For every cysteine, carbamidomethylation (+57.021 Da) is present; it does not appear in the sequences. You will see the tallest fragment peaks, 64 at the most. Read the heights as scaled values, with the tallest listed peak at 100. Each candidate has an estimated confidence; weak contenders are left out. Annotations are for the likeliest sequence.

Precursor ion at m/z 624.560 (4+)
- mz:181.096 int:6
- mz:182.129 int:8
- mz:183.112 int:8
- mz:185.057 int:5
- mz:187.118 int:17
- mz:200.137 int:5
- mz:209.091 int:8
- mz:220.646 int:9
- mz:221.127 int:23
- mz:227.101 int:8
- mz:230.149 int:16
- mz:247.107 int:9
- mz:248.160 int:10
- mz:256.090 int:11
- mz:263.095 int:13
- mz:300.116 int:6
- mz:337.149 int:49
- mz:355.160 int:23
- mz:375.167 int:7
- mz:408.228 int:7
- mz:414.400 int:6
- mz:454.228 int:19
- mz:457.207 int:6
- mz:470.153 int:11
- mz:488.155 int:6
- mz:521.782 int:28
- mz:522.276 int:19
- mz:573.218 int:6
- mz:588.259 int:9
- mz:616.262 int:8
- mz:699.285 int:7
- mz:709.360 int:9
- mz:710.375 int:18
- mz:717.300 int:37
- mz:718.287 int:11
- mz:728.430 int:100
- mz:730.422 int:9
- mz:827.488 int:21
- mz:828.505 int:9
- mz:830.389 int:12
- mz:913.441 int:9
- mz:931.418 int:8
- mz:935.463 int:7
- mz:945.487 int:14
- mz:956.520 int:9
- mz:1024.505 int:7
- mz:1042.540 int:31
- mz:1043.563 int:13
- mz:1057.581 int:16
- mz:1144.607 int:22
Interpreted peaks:
y6: 728.430
y7: 827.488
y8: 956.520
y9: 1057.581
y10: 1144.607
y13 2+: 709.360
y14 3+: 522.276
b2: 230.149
b6: 588.259
b7: 717.300
b8: 830.389
b9: 931.418
y17-H2O 2+: 945.487
b7-H2O: 699.285
b9-H2O: 913.441
b9-H2O 2+: 457.207
internal-PE-H2O: 209.091
internal-PE: 227.101
internal-PEQ-H2O: 337.149
internal-PEQ: 355.160
internal-VPEQ: 454.228
Match: TKEN(deam)GGEITFDSASTEVPEQVKK (0.85) / another sequence or form (0.15)
Molecular formula: C106H171N27O42; Backbone bonds with an ion: 11 of 22; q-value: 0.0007; Taxon: Streptococcus pneumoniae; Neutral mass: 2494.211 Da; Stretches of unproven order: T1-K2, E3-G6, D11-A13, P18-K23

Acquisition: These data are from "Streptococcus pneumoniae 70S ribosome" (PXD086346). The sample comes from Streptococcus pneumoniae TIGR4. Peptides were produced with trypsin as the protease. The experiment used Q Exactive HF as its mass spectrometer.